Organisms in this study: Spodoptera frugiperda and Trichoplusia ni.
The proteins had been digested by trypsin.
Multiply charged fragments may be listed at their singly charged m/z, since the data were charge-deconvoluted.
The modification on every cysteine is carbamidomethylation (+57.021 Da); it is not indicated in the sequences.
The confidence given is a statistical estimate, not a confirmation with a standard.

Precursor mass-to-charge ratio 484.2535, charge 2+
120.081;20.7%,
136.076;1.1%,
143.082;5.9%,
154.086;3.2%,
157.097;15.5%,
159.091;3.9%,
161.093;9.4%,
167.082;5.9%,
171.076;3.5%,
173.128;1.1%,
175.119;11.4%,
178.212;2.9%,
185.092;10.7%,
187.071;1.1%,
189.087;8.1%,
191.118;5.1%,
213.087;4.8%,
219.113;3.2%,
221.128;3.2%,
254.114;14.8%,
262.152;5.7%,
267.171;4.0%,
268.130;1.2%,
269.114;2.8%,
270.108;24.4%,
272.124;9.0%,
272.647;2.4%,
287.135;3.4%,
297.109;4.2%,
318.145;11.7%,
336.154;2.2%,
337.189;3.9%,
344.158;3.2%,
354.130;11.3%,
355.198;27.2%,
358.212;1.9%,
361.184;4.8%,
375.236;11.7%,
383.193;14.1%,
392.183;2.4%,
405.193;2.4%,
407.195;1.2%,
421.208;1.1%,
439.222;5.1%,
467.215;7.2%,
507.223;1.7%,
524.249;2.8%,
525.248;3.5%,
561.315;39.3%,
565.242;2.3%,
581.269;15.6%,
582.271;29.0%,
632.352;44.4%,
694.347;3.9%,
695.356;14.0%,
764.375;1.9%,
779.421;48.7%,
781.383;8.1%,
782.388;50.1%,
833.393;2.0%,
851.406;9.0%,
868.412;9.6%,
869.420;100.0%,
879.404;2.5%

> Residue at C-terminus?
The residue is arginine (R).

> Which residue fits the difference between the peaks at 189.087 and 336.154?
With a residue mass of 147.068, phenylalanine (F) matches the gap of 147.067.

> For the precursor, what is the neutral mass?
966.492 Da, i.e. (m/z − 1.00728) × 2.

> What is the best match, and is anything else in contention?
STFAWISR, 99%

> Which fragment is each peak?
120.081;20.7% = imm. F,
136.076;1.1% = ?,
143.082;5.9% = ?,
154.086;3.2% = ?,
157.097;15.5% = ?,
159.091;3.9% = imm. W,
161.093;9.4% = a(2),
167.082;5.9% = ?,
171.076;3.5% = b(2)-H2O,
173.128;1.1% = ?,
175.119;11.4% = y(1),
178.212;2.9% = ?,
185.092;10.7% = ?,
187.071;1.1% = ?,
189.087;8.1% = b(2),
191.118;5.1% = ?,
213.087;4.8% = ?,
219.113;3.2% = ?,
221.128;3.2% = ?,
254.114;14.8% = ?,
262.152;5.7% = y(2),
267.171;4.0% = ?,
268.130;1.2% = ?,
269.114;2.8% = ?,
270.108;24.4% = ?,
272.124;9.0% = ?,
272.647;2.4% = y(4)-NH3++,
287.135;3.4% = ?,
297.109;4.2% = ?,
318.145;11.7% = b(3)-H2O,
336.154;2.2% = b(3),
337.189;3.9% = ?,
344.158;3.2% = ?,
354.130;11.3% = ?,
355.198;27.2% = ?,
358.212;1.9% = y(3)-NH3,
361.184;4.8% = ?,
375.236;11.7% = y(3),
383.193;14.1% = ?,
392.183;2.4% = ?,
405.193;2.4% = internal-FAW,
407.195;1.2% = b(4),
421.208;1.1% = ?,
439.222;5.1% = ?,
467.215;7.2% = ?,
507.223;1.7% = ?,
524.249;2.8% = ?,
525.248;3.5% = ?,
561.315;39.3% = y(4),
565.242;2.3% = ?,
581.269;15.6% = ?,
582.271;29.0% = ?,
632.352;44.4% = y(5),
694.347;3.9% = ?,
695.356;14.0% = ?,
764.375;1.9% = ?,
779.421;48.7% = y(6),
781.383;8.1% = ?,
782.388;50.1% = ?,
833.393;2.0% = ?,
851.406;9.0% = ?,
868.412;9.6% = ?,
869.420;100.0% = ?,
879.404;2.5% = ?

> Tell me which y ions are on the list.
y1, y2, y3, y4, y5 and y6.

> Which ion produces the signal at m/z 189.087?
m/z 189.087 represents b(2), namely the first 2 residues (ST), charge 1+.

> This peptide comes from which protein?
Zinc finger protein-like 1 homolog (LOC118275888, A0A2H1WQ04, Spodoptera frugiperda), residues 248 to 255; number of other genes with the same peptide: 1.

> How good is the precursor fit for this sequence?
The computed m/z is 484.2534; the error is therefore +0.1 ppm.